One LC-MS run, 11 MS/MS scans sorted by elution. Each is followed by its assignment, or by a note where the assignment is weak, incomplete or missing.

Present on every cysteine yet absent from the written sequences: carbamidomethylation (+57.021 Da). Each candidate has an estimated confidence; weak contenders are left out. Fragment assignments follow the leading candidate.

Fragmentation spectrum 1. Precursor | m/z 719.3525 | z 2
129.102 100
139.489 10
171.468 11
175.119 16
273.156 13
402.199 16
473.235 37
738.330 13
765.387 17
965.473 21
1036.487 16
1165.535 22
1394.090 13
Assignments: y1 +R 175.12, y6 765.39, y8 +AE 965.47, y10 +EA 1165.54, b3 +SGK 273.16, b4 +E 402.20, b5 +A 473.24
Peptide matches:
1. SGKEAAEYGQELR (confidence 90%)
Matched intensity: 47%
Bonds covered: 5 of 12

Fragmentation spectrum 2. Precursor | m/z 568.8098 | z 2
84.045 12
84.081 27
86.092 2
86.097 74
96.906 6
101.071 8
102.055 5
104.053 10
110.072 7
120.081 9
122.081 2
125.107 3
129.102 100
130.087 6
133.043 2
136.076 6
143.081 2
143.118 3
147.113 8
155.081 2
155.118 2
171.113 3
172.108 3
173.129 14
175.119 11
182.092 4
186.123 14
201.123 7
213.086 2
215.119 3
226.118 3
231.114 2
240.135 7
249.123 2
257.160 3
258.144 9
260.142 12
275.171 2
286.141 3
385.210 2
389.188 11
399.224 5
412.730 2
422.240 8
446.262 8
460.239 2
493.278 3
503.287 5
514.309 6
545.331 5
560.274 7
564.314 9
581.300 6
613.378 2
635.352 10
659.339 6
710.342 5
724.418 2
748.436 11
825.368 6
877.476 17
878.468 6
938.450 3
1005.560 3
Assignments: y1 +K 147.11, y2 +Q 275.17, y3 +F 422.24, y4 +A 493.28, y5 +A 564.31, y6 +A 635.35, y7 +L 748.44, y8 +E 877.48, y9++ +K 503.29, b2 +MK 260.14, b3 +E 389.19, y1-H2O 129.10, y1-NH3 130.09, y2-H2O 257.16, y2-NH3 258.14, int(ELAA) 385.21, immonium E-H2O 84.05, immonium K-NH3 84.08, immonium L/I 86.10, immonium Q 101.07, immonium E 102.06, immonium M 104.05, immonium F 120.08
Peptide matches:
1. MKELAAAFQK (confidence 99%)
Matched intensity: 66%
Bonds covered: 9 of 9

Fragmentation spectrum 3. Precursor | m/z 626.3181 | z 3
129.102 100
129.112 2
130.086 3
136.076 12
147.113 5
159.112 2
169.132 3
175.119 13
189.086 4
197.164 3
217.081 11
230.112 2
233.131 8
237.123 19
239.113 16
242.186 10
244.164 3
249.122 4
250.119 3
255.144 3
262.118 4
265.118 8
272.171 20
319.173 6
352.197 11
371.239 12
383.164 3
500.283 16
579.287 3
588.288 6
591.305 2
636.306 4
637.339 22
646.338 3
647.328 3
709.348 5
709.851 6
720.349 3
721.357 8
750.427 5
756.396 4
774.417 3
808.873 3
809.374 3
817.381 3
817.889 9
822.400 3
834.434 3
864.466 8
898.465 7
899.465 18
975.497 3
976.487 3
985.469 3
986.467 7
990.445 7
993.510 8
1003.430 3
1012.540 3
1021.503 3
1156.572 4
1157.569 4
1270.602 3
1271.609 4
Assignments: none made
Peptide matches: no confident match

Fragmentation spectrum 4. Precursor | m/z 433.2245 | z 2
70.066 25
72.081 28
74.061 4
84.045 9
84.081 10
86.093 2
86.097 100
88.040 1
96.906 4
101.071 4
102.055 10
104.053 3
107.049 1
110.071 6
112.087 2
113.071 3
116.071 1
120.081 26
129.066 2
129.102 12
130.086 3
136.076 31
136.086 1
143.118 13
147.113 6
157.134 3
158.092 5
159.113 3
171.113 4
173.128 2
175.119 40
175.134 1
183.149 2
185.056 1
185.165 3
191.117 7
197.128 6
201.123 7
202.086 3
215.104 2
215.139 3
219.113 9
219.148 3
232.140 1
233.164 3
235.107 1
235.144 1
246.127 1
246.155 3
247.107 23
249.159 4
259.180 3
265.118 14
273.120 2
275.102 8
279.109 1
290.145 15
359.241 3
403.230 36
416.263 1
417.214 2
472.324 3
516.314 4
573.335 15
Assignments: y1 +R 175.12, y2 +D 290.15, y3 +I 403.23, y4 +L 516.31, y5 +G 573.34, y1-NH3 158.09, y2-NH3 273.12, b2-H2O 275.10, a1 102.06, a2 265.12, int(GL-CO) 143.12, int(GL) 171.11, immonium E-H2O 84.05, immonium L/I 86.10, immonium D 88.04, immonium R-NH3 112.09, immonium Y 136.08
Peptide matches:
1. EYGLIDR (confidence 60%)
2. EYGIIDR (confidence 25%)

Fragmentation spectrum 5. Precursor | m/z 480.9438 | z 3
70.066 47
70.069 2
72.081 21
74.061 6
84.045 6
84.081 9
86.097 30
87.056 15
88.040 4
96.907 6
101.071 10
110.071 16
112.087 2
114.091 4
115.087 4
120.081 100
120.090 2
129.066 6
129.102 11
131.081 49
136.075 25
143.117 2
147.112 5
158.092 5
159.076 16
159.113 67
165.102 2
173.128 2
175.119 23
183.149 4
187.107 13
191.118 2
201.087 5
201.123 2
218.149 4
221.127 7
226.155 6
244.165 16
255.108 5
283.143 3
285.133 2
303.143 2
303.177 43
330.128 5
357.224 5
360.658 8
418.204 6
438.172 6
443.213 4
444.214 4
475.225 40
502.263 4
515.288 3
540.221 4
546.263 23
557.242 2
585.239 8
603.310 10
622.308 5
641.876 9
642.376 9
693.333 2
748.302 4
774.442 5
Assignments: y1 +K 147.11, y1++ 74.06, y2 +P 244.17, y5 +GSN 502.26, y6 +T 603.31, y12++ 641.88, b2 +SA 159.08, b5 +SIR 515.29, y1-H2O 129.10, y2-H2O 226.16, a2 131.08, int(SIR) 357.22, immonium P 70.07, immonium K-NH3 84.08, immonium L/I 86.10, immonium N 87.06, immonium R-NH3 112.09, y12++ isotope 642.38
Peptide matches:
1. SASIRIPLTGSNPK (confidence 90%)
Matched intensity: 32%
Bonds covered: 6 of 13
Likely also present: DGQHFYFAGDGAR (3+, m/z 480.88): y1 175.12, y3 303.18, y4 418.20, b4 438.17, y5 475.23, y6 546.26, b5 585.24, y7 693.33, b6 748.30

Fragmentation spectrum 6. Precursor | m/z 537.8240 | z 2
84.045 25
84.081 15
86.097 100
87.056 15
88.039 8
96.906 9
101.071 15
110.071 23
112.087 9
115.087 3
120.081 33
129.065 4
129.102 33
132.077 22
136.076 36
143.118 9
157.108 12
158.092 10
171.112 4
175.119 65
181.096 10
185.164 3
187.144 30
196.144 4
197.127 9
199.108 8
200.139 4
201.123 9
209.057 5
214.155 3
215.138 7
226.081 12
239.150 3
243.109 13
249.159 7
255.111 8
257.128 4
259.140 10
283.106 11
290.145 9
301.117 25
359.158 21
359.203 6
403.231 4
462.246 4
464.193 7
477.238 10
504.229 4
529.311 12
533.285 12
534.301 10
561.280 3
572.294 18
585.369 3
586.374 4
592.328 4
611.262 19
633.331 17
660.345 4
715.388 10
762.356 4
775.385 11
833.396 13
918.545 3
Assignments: y1 +R 175.12, y8 918.55, y1-H2O 157.11, y1-NH3 158.09, y2-NH3 259.14, y4-NH3 477.24, prec-NH3++ 529.31, immonium L/I 86.10, immonium R-NH3 112.09, immonium F 120.08
Peptide matches:
1. RPTLIAFTR (confidence 25%)

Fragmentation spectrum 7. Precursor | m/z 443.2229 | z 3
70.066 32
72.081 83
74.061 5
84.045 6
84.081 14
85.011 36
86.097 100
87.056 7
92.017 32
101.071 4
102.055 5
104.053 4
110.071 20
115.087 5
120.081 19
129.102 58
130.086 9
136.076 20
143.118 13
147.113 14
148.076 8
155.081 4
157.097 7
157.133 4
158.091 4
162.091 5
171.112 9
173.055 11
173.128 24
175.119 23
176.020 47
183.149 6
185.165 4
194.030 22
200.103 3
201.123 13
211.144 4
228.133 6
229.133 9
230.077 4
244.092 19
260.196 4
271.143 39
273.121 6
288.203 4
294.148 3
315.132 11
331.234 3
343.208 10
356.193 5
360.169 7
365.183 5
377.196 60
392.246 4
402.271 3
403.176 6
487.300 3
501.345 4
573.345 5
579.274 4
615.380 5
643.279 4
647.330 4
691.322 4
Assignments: y1 +K 147.11, y1++ 74.06, y2 +M[Oxidation] 294.15, y3 +A 365.18, y5 +YD 643.28, b2 +SL 201.12, y1-H2O 129.10, y1-NH3 130.09, y5-CH4SO 579.27, a2 173.13, int(ASN) 273.12, immonium V 72.08, immonium K-NH3 84.08, immonium L/I 86.10, immonium N 87.06, immonium M 104.05, immonium Y 136.08
Peptide matches:
1. SLASNIVYDAM[Oxidation]K (confidence 90%)
Matched intensity: 40%
Bonds covered: 5 of 11

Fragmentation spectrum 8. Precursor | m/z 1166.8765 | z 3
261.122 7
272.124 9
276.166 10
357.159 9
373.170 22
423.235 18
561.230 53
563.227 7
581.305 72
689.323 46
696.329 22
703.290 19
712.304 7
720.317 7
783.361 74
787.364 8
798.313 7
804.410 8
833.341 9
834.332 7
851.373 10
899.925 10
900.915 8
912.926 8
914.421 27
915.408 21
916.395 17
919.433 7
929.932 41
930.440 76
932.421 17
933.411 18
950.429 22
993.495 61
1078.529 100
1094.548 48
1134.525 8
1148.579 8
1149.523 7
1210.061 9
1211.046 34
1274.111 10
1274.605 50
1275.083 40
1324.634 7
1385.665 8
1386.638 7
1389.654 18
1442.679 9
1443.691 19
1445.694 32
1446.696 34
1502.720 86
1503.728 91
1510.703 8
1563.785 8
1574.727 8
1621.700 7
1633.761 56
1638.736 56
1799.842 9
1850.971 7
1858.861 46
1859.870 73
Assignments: y2 +TR 276.17, y3 +F 423.24, y5 +SA 581.31, y6 +D 696.33, y7 +S 783.36, y9 +PI 993.50, y10 +T 1094.55, y22++ 1211.05, y23++ +K 1275.08, y24++ +V 1324.63, b7 720.32, b9 +MV 950.43, b10 +K 1078.53, b15 1638.74, b17++ +PQ 932.42, y26-NH3++ 1445.69, y27-NH3++ 1502.72, b3-H2O 272.12, b4-H2O 373.17, b7-NH3 703.29, b8-H2O 833.34, b8-NH3 834.33, b9-NH3 933.41, b15-NH3 1621.70, int(PY) 261.12, int(PYQGD) 561.23
Peptide matches:
1. TTSTSNQMVKPYQGDPQM[Oxidation]GHLSTPISDSAFTR (confidence 90%)
Matched intensity: 51%
Bonds covered: 13 of 31

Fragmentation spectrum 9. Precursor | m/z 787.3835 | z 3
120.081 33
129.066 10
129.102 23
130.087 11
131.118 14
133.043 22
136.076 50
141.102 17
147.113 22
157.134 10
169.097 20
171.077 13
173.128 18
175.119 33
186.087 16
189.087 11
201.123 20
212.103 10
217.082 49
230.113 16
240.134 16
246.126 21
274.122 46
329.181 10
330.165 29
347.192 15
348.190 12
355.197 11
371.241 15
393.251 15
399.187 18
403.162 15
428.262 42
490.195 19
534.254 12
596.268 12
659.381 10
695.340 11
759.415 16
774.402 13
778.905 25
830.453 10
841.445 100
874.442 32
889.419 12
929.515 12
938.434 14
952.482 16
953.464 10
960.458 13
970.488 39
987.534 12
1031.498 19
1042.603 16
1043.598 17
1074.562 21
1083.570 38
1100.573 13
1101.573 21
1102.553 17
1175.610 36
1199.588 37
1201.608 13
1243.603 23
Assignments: y1 +R 175.12, y5 659.38, y6 +D 774.40, y7 +D 889.42, y8 +A 960.46, y9 +A 1031.50, y10 +A 1102.55, y11 +P 1199.59, b2 +GQ 186.09, immonium Y 136.08
Peptide matches:
1. GQATGYDNAVALPAAADDEEIIR (confidence 90%)
Matched intensity: 16%
Bonds covered: 9 of 22

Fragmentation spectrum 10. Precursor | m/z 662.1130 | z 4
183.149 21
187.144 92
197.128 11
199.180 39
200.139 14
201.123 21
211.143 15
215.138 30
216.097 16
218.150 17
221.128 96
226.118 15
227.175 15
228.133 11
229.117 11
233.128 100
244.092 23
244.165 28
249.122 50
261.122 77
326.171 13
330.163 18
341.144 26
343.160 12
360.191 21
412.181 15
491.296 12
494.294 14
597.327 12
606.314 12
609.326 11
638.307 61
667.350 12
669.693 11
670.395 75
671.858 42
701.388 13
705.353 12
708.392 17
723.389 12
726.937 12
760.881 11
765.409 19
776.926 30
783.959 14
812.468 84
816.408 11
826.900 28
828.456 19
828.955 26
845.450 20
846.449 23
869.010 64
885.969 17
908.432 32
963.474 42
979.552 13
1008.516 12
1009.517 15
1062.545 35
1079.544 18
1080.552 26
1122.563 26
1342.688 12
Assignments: none made
Peptide matches: unidentified

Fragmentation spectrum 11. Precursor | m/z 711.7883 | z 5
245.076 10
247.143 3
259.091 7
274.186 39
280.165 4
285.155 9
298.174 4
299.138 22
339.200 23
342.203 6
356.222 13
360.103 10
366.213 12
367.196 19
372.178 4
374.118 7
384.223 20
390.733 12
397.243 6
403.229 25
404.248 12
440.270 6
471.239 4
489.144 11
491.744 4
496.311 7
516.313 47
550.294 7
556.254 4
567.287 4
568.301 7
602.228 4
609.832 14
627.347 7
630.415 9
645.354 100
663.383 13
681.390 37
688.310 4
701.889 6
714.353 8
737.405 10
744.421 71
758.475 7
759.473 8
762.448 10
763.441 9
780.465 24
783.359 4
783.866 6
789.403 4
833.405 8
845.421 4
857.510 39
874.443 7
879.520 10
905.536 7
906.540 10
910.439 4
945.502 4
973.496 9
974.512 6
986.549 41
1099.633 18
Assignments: none made
Peptide matches: no reliable match

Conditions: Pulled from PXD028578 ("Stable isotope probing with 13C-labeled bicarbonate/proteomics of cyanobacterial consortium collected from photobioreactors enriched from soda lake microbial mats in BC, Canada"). Stable isotope probing with 13C-bicarbonate combined with metaproteomics was used to follow carbon transfer from the cyanobacterium Candidatus Phormidium alkaliphilum to heterotrophic members of an alkaliphilic soda-lake consortium. Cultures from a stirred photobioreactor received 2% 13C bicarbonate under a 16:8 h light:dark cycle. Samples were taken initially and at the end of each day and night over two days. Experimental condition: organism: cyanobacterial consortium (Candidatus Phormidium alkaliphilum with heterotrophic bacteria); material: cell pellet; treatment: 13C-bicarbonate (2% 13C); setting: stirred photobioreactor, 16:8 h light:dark. Protein cleavage by trypsin. Which instrument and fragmentation? Q Exactive and HCD.